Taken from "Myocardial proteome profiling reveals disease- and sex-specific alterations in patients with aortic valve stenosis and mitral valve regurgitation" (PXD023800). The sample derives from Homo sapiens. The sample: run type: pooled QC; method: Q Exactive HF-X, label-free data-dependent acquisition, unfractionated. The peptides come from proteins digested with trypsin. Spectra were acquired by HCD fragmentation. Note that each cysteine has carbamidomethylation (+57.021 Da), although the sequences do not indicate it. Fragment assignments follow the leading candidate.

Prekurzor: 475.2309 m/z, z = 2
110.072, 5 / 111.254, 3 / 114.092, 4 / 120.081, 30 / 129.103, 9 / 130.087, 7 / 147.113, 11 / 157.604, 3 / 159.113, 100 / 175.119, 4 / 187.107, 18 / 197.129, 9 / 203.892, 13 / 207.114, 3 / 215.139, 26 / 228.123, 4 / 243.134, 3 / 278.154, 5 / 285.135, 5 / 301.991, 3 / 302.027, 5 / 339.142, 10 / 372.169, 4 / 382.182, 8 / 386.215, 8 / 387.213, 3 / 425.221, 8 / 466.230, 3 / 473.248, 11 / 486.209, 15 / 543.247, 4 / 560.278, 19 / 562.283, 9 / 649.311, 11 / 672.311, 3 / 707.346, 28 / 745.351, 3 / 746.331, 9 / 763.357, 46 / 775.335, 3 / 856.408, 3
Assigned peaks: {"147.113": "y1", "278.154": "y2", "425.221": "y3", "562.283": "y4", "649.311": "y5", "763.357": "y6", "382.182": "y6^2", "187.107": "b2", "672.311": "b6", "129.103": "y1-18", "130.087": "y1-17", "745.351": "y6-18", "746.331": "y6-17", "159.113": "a2", "466.230": "precursor-18^2", "285.135": "internal HF", "339.142": "internal NSH", "372.169": "internal SHF", "486.209": "internal NSHF", "110.072": "Imm-H", "120.081": "Imm-F"}
Proposed sequence: SVNSHFMK
Estimated confidence: firm
Alternatives: none
Elemental formula: C41H64N12O12S
Monoisotopic mass: 948.4487 Da
Bonds covered: 6 of 7
Residues whose order the peaks leave open: S1-V2